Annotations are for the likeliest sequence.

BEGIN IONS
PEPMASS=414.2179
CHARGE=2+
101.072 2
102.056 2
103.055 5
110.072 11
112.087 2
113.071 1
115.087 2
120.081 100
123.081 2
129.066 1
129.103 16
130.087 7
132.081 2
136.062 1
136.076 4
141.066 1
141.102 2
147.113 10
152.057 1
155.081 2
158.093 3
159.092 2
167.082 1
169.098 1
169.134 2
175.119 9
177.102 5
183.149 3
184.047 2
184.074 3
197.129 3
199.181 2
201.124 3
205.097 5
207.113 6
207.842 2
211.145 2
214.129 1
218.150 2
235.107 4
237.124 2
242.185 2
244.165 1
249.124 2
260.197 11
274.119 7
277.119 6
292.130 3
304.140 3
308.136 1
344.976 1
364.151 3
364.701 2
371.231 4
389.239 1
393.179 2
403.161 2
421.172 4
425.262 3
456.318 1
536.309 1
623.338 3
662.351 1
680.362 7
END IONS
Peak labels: 147.113: y1 +K | 260.197: y2 +L | 389.239: y3 +E | 536.309: y4 +F | 623.338: y5 +S | 680.362: y6 +G | 205.097: b2 +FG | 292.130: b3 +S | 129.103: y1-H2O | 130.087: y1-NH3 | 242.185: y2-H2O | 371.231: y3-H2O | 662.351: y6-H2O | 274.119: b3-H2O | 177.102: a2 | 207.113: SF-CO internal | 235.107: SF internal | 249.124: FE-CO internal | 277.119: FE internal | 364.151: SFE internal | 421.172: GSFE internal | 102.056: immonium E | 120.081: immonium F
Proposed peptide: FGSFELK 99%
Modifications: none
Formula: C40H58N8O11
Backbone bonds with an ion: 6 of 6
Measured neutral mass: 826.421 Da

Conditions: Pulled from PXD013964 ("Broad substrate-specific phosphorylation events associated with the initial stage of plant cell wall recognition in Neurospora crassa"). The sample comes from Neurospora crassa. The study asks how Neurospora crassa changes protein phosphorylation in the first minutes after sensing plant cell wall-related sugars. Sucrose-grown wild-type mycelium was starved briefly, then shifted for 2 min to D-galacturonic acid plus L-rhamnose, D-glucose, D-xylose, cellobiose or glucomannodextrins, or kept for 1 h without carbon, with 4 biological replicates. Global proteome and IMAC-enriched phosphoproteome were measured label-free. Proteolytic enzyme: trypsin. Source instrument: Q Exactive.